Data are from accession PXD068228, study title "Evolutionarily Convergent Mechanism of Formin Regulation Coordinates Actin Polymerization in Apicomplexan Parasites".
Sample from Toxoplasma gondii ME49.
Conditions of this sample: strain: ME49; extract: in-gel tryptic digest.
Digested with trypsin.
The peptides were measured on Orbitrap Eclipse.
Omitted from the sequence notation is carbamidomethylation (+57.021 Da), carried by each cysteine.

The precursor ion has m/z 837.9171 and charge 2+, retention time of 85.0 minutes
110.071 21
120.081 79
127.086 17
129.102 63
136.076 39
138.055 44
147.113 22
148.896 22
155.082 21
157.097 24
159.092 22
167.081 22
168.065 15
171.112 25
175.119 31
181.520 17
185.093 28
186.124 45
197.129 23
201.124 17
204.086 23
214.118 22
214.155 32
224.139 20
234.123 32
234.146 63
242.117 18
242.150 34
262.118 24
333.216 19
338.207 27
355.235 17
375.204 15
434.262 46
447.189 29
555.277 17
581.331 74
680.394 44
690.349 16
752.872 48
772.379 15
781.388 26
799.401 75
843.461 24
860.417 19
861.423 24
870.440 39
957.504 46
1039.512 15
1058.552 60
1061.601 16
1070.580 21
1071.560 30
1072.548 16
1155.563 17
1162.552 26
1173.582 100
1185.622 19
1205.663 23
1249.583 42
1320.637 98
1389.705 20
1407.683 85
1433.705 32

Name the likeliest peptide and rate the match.
QLLASYEAPFSSFSK
Assignment confidence: 90%

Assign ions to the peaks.
1320.637 [y12], 120.081 [imm. F], 799.401 [y7], 234.146 [y2], 129.102 [y1-H2O], 1249.583 [y11], 136.076 [imm. Y], 870.440 [y8], 242.150 [b2], 214.155 [a2], 1433.705 [y13], 338.207 [b3-NH3], 781.388 [y7-H2O], 1162.552 [y10], 147.113 [y1], 224.139 [b2-H2O], 555.277 [y5], 355.235 [b3]

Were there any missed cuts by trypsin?
None were missed.

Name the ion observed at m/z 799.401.
For m/z 799.401, the assignment is y7: the last 7 residues (PFSSFSK), charge 1+.

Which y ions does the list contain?
y1, y2, y5, y7, y8, y10, y11, y12 and y13.

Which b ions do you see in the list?
b2 and b3.